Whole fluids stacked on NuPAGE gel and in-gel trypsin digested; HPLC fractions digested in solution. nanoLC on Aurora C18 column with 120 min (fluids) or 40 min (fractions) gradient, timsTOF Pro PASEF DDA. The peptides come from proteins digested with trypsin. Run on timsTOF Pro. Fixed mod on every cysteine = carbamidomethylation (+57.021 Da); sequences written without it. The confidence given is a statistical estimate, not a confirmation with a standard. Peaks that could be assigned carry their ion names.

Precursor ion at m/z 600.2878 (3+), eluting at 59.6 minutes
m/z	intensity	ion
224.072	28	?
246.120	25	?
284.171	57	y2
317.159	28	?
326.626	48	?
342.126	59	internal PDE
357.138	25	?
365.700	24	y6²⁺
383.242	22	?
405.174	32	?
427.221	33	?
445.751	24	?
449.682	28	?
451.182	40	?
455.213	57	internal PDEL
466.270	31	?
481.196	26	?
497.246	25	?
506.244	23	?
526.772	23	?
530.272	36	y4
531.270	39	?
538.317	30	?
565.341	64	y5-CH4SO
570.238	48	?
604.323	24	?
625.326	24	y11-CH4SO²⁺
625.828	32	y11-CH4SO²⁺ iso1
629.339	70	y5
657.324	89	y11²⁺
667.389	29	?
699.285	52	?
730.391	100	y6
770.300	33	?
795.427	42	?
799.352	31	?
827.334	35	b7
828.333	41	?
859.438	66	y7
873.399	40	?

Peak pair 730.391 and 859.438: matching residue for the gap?
Peak-to-peak difference 129.047; matches glutamate (E), residue mass 129.043.

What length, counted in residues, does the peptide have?
A total of 15 residues.

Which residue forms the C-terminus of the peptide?
K, lysine.

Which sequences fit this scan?
EQLDPDELETVVM(ox)HK (confident)

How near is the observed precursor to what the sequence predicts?
Theoretical m/z = 600.2891, thus error = -2.2 ppm.

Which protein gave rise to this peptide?
UDP-glucose ceramide glucosyltransferase-like 1 (LOC113120025, A0A6P6RIV6, Carassius auratus), residues 641 to 655; the same sequence is also encoded elsewhere (other genes: 55).